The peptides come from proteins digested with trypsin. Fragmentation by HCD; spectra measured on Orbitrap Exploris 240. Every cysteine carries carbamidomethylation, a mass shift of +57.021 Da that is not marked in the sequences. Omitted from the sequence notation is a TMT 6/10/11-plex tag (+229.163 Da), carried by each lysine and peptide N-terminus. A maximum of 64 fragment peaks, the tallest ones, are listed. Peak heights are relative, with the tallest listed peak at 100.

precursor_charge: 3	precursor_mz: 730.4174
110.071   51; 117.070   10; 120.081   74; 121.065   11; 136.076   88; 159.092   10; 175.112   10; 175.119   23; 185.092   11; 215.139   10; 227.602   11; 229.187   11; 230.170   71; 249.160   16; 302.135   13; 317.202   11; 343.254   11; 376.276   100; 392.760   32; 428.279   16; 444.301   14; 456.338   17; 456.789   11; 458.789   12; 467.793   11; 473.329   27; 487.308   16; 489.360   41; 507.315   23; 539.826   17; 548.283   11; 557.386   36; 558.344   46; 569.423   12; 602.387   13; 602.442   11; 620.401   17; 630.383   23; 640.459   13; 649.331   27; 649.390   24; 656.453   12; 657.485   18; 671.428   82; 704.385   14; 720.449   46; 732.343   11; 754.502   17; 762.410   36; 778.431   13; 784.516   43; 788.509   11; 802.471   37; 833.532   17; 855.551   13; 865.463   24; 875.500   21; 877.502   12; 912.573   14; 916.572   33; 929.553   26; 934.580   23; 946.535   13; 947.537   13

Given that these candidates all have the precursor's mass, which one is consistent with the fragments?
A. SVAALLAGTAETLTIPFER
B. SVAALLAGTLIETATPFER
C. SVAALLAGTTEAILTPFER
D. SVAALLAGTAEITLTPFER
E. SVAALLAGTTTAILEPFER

Option C. Match counts for b and y ions: 11 for A, 10 for B, 13 for C, 11 for D and 9 for E.

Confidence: 99%
Fragment matches: y1 (175.119) | y4 (548.283) | y5 (649.331) | y6 (762.410) | y7 (875.500) | y8 (946.535) | b1 (317.202) | b3 (487.308) | b4 (558.344) | b5 (671.428) | b6 (784.516) | b7 (855.551) | b8 (912.573) | int. TEA (302.135) | immonium F (120.081) | cleaved tag (230.170) | y8 13C (947.537)